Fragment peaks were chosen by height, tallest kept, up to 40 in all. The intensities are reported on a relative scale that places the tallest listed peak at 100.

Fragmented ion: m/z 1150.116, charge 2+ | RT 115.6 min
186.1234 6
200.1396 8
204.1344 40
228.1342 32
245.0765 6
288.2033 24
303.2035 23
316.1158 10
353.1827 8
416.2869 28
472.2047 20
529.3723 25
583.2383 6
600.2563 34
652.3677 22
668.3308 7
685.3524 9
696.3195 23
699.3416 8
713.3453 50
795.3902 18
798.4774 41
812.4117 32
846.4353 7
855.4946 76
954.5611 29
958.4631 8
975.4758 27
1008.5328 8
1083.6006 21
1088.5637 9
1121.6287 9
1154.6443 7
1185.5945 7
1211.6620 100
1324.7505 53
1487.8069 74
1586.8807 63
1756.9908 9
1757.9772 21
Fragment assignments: 186.1234 (y2-H2O), 200.1396 (a2), 204.1344 (y2), 228.1342 (b2), 245.0765 (internal DE), 303.2035 (y3), 316.1158 (internal DEA), 416.2869 (y4), 472.2047 (b4), 529.3723 (y5), 583.2383 (b6-NH3), 600.2563 (b6), 685.3524 (a7), 696.3195 (b7-NH3), 713.3453 (b7), 795.3902 (b8-NH3), 798.4774 (y8), 812.4117 (b8), 855.4946 (y9), 954.5611 (y10), 958.4631 (b9-NH3), 975.4758 (b9), 1083.6006 (y11), 1088.5637 (b10), 1154.6443 (y12), 1211.6620 (y13), 1324.7505 (y14), 1487.8069 (y15), 1586.8807 (y16), 1756.9908 (y18)
Proposed peptide: NLDEAGIVYIGAEVGPGDILVGK
Assignment confidence: 0.99
Modified residues: none; Matched intensity: 88%; Backbone bonds with an ion: 17 of 22; Organism: Paracoccus denitrificans

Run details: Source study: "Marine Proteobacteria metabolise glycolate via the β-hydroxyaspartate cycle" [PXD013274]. The sample originates from Paracoccus denitrificans PD1222. Protease used: trypsin. Instrument = Q Exactive.